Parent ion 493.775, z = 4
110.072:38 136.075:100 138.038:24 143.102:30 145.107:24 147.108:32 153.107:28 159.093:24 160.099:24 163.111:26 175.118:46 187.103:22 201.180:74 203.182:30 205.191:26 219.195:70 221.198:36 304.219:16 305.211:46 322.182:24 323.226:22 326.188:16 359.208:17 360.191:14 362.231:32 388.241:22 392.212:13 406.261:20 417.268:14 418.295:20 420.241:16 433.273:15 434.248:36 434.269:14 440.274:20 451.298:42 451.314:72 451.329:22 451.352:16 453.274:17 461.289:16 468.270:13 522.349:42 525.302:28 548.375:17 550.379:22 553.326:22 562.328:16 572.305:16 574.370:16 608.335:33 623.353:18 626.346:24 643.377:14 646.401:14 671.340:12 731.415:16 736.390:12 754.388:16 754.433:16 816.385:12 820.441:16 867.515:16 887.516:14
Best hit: (itraq8)-YGTAGLLSPGTQAK(itraq8) - 99%
Modifications: an iTRAQ 8-plex tag on the N-terminus and an iTRAQ 8-plex tag on K14; Formula: C74[13C]14H146N22[15N]2O26; Monoisotopic mass: 1971.1250 Da; Cleavages seen: 8 of 13; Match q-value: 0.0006
Fragment assignments: 136.075: immonium Y; 305.211: intact tag; 440.274: a1; 451.314: y1; 453.274: y6²⁺; 468.270: b1; 522.349: y2; 525.302: b2; 553.326: y8²⁺; 608.335: b3-H2O; 626.346: b3; 736.390: b5-H2O; 754.388: b5; 887.516: y6-H2O

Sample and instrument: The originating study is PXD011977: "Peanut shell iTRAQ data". This one is from Arachis hypogaea. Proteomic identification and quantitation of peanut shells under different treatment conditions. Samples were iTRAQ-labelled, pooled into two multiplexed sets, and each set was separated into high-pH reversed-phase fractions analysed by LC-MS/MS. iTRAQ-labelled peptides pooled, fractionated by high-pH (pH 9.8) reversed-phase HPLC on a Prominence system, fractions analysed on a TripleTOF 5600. enzyme=trypsin. Run on TripleTOF 5600.